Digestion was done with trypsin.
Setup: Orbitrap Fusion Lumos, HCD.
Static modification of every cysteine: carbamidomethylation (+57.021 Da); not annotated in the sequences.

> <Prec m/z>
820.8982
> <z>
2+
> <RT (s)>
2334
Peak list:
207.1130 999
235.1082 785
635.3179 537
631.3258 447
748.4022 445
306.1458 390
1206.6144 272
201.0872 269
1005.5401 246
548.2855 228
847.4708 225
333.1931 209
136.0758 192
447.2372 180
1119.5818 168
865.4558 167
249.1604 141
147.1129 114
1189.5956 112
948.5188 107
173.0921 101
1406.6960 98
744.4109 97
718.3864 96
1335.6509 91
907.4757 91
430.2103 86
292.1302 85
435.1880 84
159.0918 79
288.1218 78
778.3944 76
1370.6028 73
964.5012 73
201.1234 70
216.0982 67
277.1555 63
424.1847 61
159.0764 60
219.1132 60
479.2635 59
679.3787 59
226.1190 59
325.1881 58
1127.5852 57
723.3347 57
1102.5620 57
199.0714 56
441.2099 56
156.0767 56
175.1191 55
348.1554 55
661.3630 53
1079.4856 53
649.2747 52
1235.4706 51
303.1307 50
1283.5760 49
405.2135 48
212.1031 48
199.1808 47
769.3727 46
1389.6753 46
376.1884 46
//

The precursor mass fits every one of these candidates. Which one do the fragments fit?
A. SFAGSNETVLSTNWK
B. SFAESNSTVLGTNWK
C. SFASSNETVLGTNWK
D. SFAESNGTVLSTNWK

SFAESNGTVLSTNWK (D). Matched b and y ions per candidate: 12 for A, 13 for B, 9 for C and 16 for D.

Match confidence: 0.99
Peak identities: 147.11 y1 +K; 333.19 y2 +W; 447.24 y3 +N; 548.29 y4 +T; 635.32 y5 +S; 748.40 y6 +L; 847.47 y7 +V; 948.52 y8 +T; 1005.54 y9 +G; 1119.58 y10 +N; 1206.61 y11 +S; 1335.65 y12 +E; 1406.70 y13 +A; 235.11 b2 +SF; 306.15 b3 +A; 435.19 b4 +E; 430.21 y3-NH3; 1102.56 y10-NH3; 1189.60 y11-NH3; 1389.68 y13-NH3; 207.11 a2; 159.08 GT internal; 173.09 AE-CO internal; 201.09 AE internal; 201.12 TV internal; 216.10 TN internal; 219.11 FA internal; 288.12 AES internal; 303.13 STN internal; 348.16 FAE internal; 159.09 W immonium